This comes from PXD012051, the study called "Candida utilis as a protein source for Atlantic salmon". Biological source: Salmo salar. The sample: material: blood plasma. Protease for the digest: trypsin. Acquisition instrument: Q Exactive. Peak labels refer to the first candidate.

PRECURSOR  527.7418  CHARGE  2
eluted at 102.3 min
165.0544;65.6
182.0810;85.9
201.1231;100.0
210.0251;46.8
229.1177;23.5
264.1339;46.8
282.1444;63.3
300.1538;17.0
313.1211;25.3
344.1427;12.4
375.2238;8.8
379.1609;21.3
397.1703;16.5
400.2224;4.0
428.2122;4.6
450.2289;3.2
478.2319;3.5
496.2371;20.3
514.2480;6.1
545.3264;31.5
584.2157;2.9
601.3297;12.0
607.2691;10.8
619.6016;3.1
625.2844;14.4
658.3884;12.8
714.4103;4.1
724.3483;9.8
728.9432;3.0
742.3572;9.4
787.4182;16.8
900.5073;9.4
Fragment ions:
182.08 y1
201.12 a2
229.12 b2
282.14 int PTT-H2O
300.15 int PTT
313.12 y2
344.14 b3
625.28 b6-H2O
724.35 b7-H2O
742.36 b7
Best candidate: DLDPTTVMY
Match confidence: confident
Close rivals: n/a
PTMs: none | Precursor error: +0.2 ppm | Bonds covered: 4 of 8 | Cleavage: one end was not made by the enzyme | Order not shown by the fragments: D1-L2, P4-V7